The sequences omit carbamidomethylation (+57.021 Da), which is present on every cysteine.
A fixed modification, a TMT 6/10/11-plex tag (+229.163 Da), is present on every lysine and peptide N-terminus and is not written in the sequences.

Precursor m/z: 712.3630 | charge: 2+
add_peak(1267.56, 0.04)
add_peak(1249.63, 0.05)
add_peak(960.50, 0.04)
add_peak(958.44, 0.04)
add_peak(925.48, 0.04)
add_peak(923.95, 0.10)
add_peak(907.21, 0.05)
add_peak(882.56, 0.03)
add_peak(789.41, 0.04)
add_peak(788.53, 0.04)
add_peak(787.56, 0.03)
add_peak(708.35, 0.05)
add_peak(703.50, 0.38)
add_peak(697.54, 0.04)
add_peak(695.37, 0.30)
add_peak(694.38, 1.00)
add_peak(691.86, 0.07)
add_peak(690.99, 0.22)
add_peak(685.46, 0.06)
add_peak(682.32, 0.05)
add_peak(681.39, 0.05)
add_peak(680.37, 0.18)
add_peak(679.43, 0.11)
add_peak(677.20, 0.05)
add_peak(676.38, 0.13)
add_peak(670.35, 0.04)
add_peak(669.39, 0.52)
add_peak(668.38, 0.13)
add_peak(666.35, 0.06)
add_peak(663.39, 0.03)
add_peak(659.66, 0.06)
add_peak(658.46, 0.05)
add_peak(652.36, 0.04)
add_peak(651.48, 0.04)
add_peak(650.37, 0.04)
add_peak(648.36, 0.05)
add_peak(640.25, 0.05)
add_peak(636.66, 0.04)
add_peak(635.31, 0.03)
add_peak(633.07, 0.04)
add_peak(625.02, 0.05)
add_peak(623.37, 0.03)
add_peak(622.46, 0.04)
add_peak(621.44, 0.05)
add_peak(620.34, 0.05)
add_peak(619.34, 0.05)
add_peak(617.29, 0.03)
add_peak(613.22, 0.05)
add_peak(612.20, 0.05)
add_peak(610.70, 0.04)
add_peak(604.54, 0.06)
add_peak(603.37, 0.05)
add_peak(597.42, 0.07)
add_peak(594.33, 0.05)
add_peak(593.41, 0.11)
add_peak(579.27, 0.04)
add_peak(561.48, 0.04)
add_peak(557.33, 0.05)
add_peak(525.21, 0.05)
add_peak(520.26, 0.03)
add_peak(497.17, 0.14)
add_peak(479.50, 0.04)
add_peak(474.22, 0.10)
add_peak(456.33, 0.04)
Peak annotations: 603.37 is y4 | 960.50 is y7 | 593.41 is b3 | 708.35 is b4 | 958.44 is b6 | 1249.63 is b8 | 680.37 is a4 | 703.50 is p-H2O^2 | 594.33 is b3 isotope
Best match: SFEDIHQYR
Confidence: leaning, 65%
Could also be: nothing close

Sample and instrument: Taxon: Mus musculus. Sample details: strain: NIH3T3; material: cell lysate; extract: biotinylated 20(S)-hydroxycholesterol probe pulldown; method: TMT6plex labelling, real-time search. The protein sample was treated with trypsin for digestion. The peptide ions were fragmented by CID. Fragment m/z values are accurate only to about 0.5.